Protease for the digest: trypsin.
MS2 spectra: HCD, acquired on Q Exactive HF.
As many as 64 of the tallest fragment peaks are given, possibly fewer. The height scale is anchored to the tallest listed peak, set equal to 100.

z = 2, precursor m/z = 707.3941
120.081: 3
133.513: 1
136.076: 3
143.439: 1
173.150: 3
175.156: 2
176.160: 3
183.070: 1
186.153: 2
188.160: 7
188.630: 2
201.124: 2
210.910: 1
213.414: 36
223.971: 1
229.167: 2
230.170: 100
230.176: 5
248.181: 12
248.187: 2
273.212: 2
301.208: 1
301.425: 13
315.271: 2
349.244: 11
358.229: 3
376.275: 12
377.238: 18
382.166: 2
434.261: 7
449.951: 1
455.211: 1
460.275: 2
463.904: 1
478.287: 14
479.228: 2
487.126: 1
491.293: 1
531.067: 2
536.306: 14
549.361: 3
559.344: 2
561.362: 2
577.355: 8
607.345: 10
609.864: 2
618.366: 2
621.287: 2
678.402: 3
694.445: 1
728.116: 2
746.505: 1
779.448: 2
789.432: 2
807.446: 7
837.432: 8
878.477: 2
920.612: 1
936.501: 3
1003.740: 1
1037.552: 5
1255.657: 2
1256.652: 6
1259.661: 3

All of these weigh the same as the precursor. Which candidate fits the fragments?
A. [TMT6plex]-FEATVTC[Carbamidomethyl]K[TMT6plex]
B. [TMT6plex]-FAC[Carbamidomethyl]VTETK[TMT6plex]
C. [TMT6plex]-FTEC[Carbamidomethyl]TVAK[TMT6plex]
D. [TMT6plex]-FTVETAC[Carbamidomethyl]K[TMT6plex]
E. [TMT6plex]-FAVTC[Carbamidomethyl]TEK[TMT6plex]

The peptide is [TMT6plex]-FTVETAC[Carbamidomethyl]K[TMT6plex] (D).

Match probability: 98%
Assignments: y1 +K[TMT6plex] = 376.275, y2 +C[Carbamidomethyl] = 536.306, y3 +A = 607.345, y5 +ET = 837.432, y6 +V = 936.501, y7 +T = 1037.552, b1 +[TMT6plex]-F = 377.238, b2 +T = 478.287, b3 +V = 577.355, b5 +ET = 807.446, b6 +A = 878.477, b2-H2O = 460.275, b3-H2O = 559.344, b5-H2O = 789.432, a1 = 349.244, a3 = 549.361, a5 = 779.448, imm F = 120.081, intact tag = 230.170